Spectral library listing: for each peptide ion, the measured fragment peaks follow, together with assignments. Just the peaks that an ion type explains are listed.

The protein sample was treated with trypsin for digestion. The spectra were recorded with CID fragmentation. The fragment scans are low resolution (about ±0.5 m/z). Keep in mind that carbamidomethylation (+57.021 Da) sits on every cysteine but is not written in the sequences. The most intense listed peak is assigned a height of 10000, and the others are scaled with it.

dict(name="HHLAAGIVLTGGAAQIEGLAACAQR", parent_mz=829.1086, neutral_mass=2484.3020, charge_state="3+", productMz=[534.30, 605.40, 606.41, 676.36, 699.61, 756.07, 820.52, 846.47, 849.21, 905.72, 941.23, 975.56, 976.77, 1056.76, 1092.32, 1156.29], h=[3892, 4688, 1396, 3242, 1663, 3967, 5830, 2937, 1963, 6143, 9873, 2482, 10000, 3765, 3164, 3335], annotation=["y4+", "y5+", "y5+ iso1", "y6+", "b15++ or y14-H2O++", "b16++", "b17++", "y8+", "b18++", "b19++", "b20++", "y9+", "b21++", "b22++", "b23++", "b24++"])
Conf.: confident, 99%